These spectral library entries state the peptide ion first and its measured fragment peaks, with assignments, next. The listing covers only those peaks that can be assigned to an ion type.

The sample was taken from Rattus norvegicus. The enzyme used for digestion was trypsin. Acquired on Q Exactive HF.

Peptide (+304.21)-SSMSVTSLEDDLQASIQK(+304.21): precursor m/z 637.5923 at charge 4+
173.1283	160	int. VT-CO
201.1232	131	int. VT
242.1499	77	int. LQ
243.1338	196	int. LE
305.2143	109	whole tag
330.1658	95	int. SLE
342.0930	65	int. EDD-H2O
360.1035	111	int. EDD
392.2463	66	b1
451.3196	749	y1
473.1873	88	int. LEDD
479.2786	189	b2
561.3683	173	y2-H2O
562.3510	385	y2-NH3
579.3784	893	y2
582.3234	61	a3
610.3187	374	b3
669.3558	73	a4
679.3401	782	b4-H2O
692.4625	268	y3
697.3507	999	b4
768.4240	107	a5
778.4078	230	b5-H2O
779.4944	403	y4
796.4189	511	b5
850.5315	319	y5
879.4559	209	b6-H2O
897.4664	311	b6
966.4880	376	b7-H2O
978.5900	88	y6
984.4985	116	b7
1079.5741	90	b8-H2O
1438.6687	80	b11-H2O
Match confidence: high, 99%

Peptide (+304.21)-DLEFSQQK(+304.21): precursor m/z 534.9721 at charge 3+
120.0806	707	immonium F
198.0870	15	int. SQ-H2O
207.1128	27	int. FS-CO
216.0977	67	int. SQ
217.0968	35	int. FS-H2O
235.1075	25	int. FS
305.2142	93	whole tag
420.2410	225	b1
451.3195	549	y1
505.3302	33	a2
533.3251	274	b2
561.3696	33	y2-H2O
562.3512	213	y2-NH3
579.3781	234	y2
634.3729	125	a3
662.3676	999	b3
689.4257	66	y3-H2O
690.4102	119	y3-NH3
707.4365	39	y3
777.4418	25	y4-NH3
781.4407	95	a4
794.4760	25	y4
809.4354	218	b4
868.4750	22	a5
878.4568	92	b5-H2O
896.4681	64	b5
Match confidence: high, 99%

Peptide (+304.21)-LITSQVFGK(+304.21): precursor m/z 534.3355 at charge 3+
120.0807	738	immonium F
171.0763	46	int. TS-H2O
177.1022	27	int. FG-CO
189.0867	35	int. TS
198.0873	26	int. SQ-H2O
205.0971	32	int. FG
216.0977	124	int. SQ
305.2143	120	whole tag
317.1456	23	int. TSQ
390.3036	83	a1
418.2983	589	b1
451.3197	297	y1
503.3871	33	a2
508.3411	999	y2
531.3822	745	b2
614.4194	246	b3-H2O
632.4299	515	b3
655.4097	916	y3
691.4675	29	a4
701.4512	363	b4-H2O
719.4620	238	b4
754.4779	133	y4
819.5255	123	a5
829.5095	222	b5-H2O
847.5198	576	b5
865.5117	21	y5-NH3
946.5893	87	b6
Match confidence: high, 99%

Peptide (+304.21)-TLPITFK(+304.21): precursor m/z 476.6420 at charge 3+
120.0807	288	immonium F
183.1491	67	int. LP-CO
211.1441	24	int. LP
294.1812	42	int. PIT-H2O
305.2145	85	whole tag
312.1918	22	int. PIT
378.2670	13	a1
406.2620	273	b1
451.3198	460	y1
491.3510	72	a2
501.3359	93	b2-H2O
519.3460	999	b2
598.3882	302	y2
616.3990	64	b3
681.4249	12	y3-H2O
699.4360	255	y3
701.4879	67	a4
729.4828	135	b4
812.5195	67	y4
830.5305	35	b5
891.5618	19	y5-H2O
Match confidence: fairly high, 90%
Lower-ranked matches: (+304.21)-TIPLTFK(+304.21) (very low, 5%)